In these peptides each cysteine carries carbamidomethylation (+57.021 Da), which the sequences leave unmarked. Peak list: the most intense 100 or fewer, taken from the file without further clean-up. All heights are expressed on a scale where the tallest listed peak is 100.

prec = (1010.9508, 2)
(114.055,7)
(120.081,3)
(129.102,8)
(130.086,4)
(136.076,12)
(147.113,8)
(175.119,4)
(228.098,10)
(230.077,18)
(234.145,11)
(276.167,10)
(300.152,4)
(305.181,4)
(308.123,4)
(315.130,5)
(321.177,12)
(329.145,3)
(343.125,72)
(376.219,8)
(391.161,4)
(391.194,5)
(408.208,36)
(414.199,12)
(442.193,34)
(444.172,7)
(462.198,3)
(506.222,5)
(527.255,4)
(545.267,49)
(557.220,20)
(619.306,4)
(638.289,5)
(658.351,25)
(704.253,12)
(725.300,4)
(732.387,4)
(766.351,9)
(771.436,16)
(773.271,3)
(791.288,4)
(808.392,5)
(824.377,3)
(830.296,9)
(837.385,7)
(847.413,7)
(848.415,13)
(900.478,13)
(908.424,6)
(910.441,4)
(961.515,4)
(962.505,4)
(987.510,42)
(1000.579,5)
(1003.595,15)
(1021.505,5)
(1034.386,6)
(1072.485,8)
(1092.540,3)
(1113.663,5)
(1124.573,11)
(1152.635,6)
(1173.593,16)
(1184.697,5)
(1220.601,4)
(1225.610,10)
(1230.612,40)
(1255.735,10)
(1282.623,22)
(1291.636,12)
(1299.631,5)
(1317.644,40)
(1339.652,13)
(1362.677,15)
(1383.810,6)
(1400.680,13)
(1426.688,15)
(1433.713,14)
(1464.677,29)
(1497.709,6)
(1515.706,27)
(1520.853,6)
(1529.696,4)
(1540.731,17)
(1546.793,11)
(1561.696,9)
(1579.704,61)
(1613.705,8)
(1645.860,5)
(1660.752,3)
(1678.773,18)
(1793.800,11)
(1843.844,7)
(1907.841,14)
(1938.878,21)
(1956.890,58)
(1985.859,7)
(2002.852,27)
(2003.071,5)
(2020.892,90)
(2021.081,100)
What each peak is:
- precursor, 2020.89
- b3, 343.13
- y14, 1579.70
- y5, 545.27
- y9, 987.51
- y11, 1230.61
- y12, 1317.64
- y4, 408.21
- b4, 442.19
- y13, 1464.68
- y14-CH4SO, 1515.71
- y6, 658.35
- b5, 557.22
- ND internal, 230.08
- y15, 1678.77
- y7, 771.44
- y10, 1173.59
- y17, 1907.84
- y8, 900.48
- y13-CH4SO, 1400.68
- y3, 321.18
- b6, 704.25
- a4, 414.20
- y16, 1793.80
- y2, 234.15
- b2, 228.10
- b8-H2O, 830.30
- y14-H2O, 1561.70
- y1, 147.11
- y1-H2O, 129.10
- NDVD internal, 444.17
- y17-CH4SO, 1843.84
- b1, 114.06
- b9, 1034.39
- a3, 315.13
- y12-H2O, 1299.63
- y1-NH3, 130.09
- b7, 791.29
- y5-H2O, 527.26
- NDV internal, 329.15
- y15-H2O, 1660.75
- b7-H2O, 773.27
Candidate: [Acetyl]-ANDVDM[Oxidation]SGWSELLHSSSK (confidence 99%)
PTMs: acetylation on the N-terminus and oxidation on M6
Precursor mass error: +1.3 ppm
Matched intensity: 58%
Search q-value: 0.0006
Order not fixed by the main ion series: none

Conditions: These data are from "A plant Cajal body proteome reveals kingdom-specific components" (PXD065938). Sample organism: Nicotiana benthamiana. The sample: material: leaf nuclear fractions and isolated Cajal bodies; extract: fluorescence-activated sorted nuclei and particles, crosslink reversed; method: label-free, Orbitrap Exploris 480, top20 HCD; pooled peak list. Proteins were subjected to digestion with trypsin. Fragments with a clear isotope pattern were recalculated as singly charged ions.